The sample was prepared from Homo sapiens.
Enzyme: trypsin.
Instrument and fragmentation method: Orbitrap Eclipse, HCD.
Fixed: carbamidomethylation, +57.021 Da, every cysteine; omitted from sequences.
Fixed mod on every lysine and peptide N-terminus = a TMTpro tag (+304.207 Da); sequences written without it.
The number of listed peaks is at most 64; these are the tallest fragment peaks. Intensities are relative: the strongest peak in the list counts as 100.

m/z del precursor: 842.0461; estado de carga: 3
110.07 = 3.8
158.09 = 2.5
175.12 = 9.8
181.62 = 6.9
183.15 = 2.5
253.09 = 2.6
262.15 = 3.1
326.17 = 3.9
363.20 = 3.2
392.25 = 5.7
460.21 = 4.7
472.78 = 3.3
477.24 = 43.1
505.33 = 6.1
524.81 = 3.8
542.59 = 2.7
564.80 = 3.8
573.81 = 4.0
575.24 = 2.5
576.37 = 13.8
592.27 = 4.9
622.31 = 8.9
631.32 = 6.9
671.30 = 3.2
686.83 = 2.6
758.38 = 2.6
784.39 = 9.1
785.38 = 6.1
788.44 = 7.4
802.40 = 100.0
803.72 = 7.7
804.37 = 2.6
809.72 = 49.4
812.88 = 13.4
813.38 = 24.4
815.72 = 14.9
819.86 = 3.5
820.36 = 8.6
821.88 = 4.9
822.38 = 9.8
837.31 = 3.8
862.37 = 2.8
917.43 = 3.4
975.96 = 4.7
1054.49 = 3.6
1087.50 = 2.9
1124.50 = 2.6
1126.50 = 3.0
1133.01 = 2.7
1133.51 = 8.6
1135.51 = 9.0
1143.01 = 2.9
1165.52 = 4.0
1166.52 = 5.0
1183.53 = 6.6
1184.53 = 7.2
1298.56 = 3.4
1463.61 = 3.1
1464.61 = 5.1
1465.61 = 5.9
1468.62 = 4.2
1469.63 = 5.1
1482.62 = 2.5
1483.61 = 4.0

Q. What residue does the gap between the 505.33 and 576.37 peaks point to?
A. That is a gap of 71.04, so it matches alanine (A) (residue mass 71.04).

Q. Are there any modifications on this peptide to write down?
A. Yes, list phosphorylation on S7.

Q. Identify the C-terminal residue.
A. Arginine, i.e. R.

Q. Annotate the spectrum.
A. H immonium at 110.07, y1-NH3+ at 158.09, y1+ at 175.12, int. HD at 253.09, y2+ at 262.15, int. DPL at 326.17, y3+ at 363.20, b1+ at 392.25, y4-NH3+ at 460.21, b6++ at 472.78, y4+ at 477.24, b2+ at 505.33, b8-H3PO4++ at 564.80, y5-NH3+ at 575.24, b3+ at 576.37, y5+ at 592.27, b9-H3PO4++ at 622.31, b9++ at 671.30, b10-H3PO4++ at 686.83, y7-H2O+ at 784.39, y7-NH3+ at 785.38, b5+ at 788.44, y7+ at 802.40, b12-H3PO4++ at 812.88, b12-H3PO4++ isotope at 813.38, y14-H3PO4++ at 819.86, y8+ at 917.43, y9+ at 1054.49, y10-H2O+ at 1165.52, y10-H2O+ isotope at 1166.52, y10+ at 1183.53, y10+ isotope at 1184.53, y11+ at 1298.56, y13-H3PO4+ at 1482.62, y13-H3PO4+ isotope at 1483.61

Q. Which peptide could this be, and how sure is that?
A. SLAPDRS[+79.9663]DDEHDPLDNTSR - firm